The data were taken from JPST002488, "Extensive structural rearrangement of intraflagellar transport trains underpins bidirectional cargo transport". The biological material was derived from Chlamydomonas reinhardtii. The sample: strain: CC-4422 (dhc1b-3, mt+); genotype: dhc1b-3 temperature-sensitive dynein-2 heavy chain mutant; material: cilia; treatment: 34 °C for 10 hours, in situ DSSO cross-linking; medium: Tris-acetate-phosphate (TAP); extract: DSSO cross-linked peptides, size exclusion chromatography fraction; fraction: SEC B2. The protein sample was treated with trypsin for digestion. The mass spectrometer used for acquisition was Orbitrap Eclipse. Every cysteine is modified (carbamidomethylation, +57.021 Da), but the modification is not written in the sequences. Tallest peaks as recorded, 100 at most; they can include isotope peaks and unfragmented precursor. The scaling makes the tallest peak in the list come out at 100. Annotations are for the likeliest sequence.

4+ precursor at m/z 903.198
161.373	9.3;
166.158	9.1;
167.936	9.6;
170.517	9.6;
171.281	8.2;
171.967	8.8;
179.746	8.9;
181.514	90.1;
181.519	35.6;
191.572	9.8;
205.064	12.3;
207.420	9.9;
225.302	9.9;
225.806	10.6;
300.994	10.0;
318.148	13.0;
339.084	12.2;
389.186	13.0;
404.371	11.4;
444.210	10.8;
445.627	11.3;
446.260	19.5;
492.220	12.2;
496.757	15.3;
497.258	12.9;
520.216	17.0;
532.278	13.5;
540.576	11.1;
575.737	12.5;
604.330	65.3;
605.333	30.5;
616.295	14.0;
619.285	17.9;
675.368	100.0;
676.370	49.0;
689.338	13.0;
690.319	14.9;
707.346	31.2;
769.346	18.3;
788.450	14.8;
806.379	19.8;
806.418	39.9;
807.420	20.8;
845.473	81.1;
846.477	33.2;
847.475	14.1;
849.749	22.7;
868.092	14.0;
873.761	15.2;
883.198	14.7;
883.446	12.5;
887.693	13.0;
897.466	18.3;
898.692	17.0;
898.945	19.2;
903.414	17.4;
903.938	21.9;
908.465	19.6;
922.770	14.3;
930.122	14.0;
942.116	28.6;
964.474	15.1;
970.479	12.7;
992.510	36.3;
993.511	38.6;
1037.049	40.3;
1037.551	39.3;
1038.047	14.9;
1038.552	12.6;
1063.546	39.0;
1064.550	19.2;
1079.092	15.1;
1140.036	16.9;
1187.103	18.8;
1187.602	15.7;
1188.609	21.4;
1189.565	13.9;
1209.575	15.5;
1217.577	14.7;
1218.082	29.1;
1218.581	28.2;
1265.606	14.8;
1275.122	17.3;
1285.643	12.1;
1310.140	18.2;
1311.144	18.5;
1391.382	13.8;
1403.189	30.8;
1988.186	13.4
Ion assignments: y4 (446.260) | y6 +GT (604.330) | y7 +A (675.368) | y8 +I (788.450) | y9 +G (845.473) | y10 +M(ox) (992.510) | y10²⁺ (496.757) | y11 +A (1063.546) | y11²⁺ (532.278) | y21²⁺ (1037.049) | y24²⁺ +NDA (1187.103) | b7 (707.346) | b8 +V (806.418) | b16²⁺ (769.346) | b25²⁺ (1217.577) | b26³⁺ +L (849.749) | b5-NH3 (520.216) | b7-H2O (689.338) | b7-NH3 (690.319) | b26-NH3²⁺ (1265.606) | prec-H2O⁴⁺ (898.692) | prec-NH3⁴⁺ (898.945) | M(ox)G internal (205.064) | M(ox)GI internal (318.148) | GLAM(ox) internal (389.186) | y10²⁺ 13C (497.258) | y6 13C (605.333) | y7 13C (676.370) | b8 13C (807.420) | y9 13C (846.477) | y9 13C2 (847.475) | y10 13C (993.511) | y21²⁺ 13C (1037.551) | y21²⁺ 13C2 (1038.047) | y21²⁺ 13C3 (1038.552) | y11 13C (1064.550) | y24²⁺ 13C (1187.602) | b25²⁺ 13C (1218.082) | b25²⁺ 13C2 (1218.581)
Ranked matches: {"QHGDVVAVTGDGTNDAPALKESDVGLAM(ox)GIAGTEVAK": "90%"}
Molecular formula: C151H249N43O57S
Calculated mass: 3608.7628 Da
Matched intensity: 57%
Bonds covered: 12 of 36
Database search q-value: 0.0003
From protein: Calcium-transporting ATPase (CHLRE_12g505350v5, A0A2K3D2Z5)
Protein's organism: Chlamydomonas reinhardtii